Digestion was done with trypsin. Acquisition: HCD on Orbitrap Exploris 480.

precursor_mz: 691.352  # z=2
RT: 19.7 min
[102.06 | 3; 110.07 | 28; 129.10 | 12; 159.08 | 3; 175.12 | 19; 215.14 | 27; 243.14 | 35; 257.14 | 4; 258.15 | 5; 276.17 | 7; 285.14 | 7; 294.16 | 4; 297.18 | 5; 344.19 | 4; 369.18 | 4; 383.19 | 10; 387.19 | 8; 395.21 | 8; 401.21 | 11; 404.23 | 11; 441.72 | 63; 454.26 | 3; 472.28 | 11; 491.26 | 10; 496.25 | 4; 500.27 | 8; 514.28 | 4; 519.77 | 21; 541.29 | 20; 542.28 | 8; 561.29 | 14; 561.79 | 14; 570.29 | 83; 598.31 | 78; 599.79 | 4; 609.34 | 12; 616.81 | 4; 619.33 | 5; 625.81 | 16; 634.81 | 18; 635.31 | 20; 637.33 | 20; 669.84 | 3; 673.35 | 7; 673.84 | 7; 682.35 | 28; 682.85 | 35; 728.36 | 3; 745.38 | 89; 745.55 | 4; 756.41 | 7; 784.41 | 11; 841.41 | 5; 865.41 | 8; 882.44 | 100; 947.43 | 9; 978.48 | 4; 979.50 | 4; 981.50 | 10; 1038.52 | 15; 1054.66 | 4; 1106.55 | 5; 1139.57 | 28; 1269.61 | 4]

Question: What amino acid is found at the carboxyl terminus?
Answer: Arginine [R].

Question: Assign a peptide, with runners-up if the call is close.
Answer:
* LETGVHFGHQTR	99%

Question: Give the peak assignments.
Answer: 175.12 y1, 276.17 y2, 404.23 y3, 541.29 y4, 598.31 y5, 745.38 y6, 882.44 y7, 441.72 y7++, 981.50 y8, 491.26 y8++, 1038.52 y9, 519.77 y9++, 1139.57 y10, 570.29 y10++, 634.81 y11++, 243.14 b2, 344.19 b3, 401.21 b4, 500.27 b5, 637.33 b6, 784.41 b7, 841.41 b8, 978.48 b9, 1106.55 b10, 728.36 y6-NH3, 865.41 y7-NH3, 561.29 y10-H2O++, 561.79 y10-NH3++, 625.81 y11-H2O++, 383.19 b4-H2O, 619.33 b6-H2O, 215.14 a2, 472.28 a5, 609.34 a6, 756.41 a7, 682.35 parent-H2O++, 682.85 parent-NH3++, 159.08 internal-TG, 257.14 internal-HF-CO, 258.15 internal-TGV, 285.14 internal-HF, 294.16 internal-GVH, 387.19 internal-ETGV, 395.21 internal-TGVH, 102.06 imm. E, 110.07 imm. H, 635.31 y11++ M+1

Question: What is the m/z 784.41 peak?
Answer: What appears at m/z 784.41 is b7, namely the first 7 residues (LETGVHF), charge 1+.